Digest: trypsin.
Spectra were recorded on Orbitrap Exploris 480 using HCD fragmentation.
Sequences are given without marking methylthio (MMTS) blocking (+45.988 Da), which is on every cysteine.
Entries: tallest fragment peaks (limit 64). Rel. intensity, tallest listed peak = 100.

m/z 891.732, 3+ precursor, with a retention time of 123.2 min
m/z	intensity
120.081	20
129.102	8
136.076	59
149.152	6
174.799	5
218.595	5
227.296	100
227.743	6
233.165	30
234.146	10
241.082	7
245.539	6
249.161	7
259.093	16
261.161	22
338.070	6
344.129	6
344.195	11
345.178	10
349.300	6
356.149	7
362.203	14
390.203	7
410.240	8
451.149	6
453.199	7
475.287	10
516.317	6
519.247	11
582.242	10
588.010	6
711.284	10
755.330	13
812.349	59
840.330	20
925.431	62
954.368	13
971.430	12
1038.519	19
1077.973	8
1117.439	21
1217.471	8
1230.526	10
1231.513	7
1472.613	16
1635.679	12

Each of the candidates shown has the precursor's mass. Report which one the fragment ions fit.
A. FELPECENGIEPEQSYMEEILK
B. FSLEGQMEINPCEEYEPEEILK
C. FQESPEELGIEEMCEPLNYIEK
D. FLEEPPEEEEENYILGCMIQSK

Candidate D.

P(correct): 99%
Assignments: [(925.431, "y8+"), (812.349, "y7+"), (136.076, "Imm-Y"), (233.165, "a2+"), (261.161, "b2+"), (120.081, "Imm-F"), (1038.519, "y9+"), (1472.613, "b12+"), (259.093, "internal EE"), (362.203, "y3+"), (755.330, "y6+"), (1635.679, "b13+"), (971.430, "b8+"), (344.195, "y3-H2O+"), (519.247, "b4+"), (234.146, "y2+"), (475.287, "y4+"), (582.242, "internal PPEEE"), (345.178, "y3-NH3+"), (711.284, "internal PPEEEE"), (1077.973, "y18++"), (129.102, "y1-H2O+"), (356.149, "internal EEP"), (453.199, "internal EEPP"), (390.203, "b3+"), (241.082, "internal EE-H2O"), (451.149, "internal LGCM"), (338.070, "internal GCM")]